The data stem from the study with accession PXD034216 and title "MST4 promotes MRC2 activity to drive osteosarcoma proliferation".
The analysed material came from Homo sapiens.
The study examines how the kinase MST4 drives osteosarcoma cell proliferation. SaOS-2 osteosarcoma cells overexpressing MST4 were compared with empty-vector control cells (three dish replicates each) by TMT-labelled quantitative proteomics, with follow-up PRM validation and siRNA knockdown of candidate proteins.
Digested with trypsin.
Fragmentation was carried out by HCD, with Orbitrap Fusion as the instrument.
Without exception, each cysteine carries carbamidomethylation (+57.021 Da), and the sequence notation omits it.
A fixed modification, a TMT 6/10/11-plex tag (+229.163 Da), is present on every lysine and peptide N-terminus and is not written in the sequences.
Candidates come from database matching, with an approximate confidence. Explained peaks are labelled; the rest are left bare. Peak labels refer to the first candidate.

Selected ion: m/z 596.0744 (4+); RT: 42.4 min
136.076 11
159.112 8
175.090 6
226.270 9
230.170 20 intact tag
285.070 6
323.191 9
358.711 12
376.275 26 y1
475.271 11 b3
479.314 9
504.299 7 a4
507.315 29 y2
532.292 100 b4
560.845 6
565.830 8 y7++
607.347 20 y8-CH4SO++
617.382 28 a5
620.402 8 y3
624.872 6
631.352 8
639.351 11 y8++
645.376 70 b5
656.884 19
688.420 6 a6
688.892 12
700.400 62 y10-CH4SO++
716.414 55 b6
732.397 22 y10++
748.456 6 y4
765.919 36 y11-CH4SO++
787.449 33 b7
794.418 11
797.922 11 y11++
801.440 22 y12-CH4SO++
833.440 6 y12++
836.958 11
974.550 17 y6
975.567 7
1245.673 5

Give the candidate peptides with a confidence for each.
SGTGIAAMSVM[+15.9949]RPEQIMK 95%

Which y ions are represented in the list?
y1, y2, y3, y4, y6, y7, y8, y10, y11 and y12.

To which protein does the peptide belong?
V-type proton ATPase 16 kDa proteolipid subunit c (ATP6V0C, P27449), residues 37 to 54.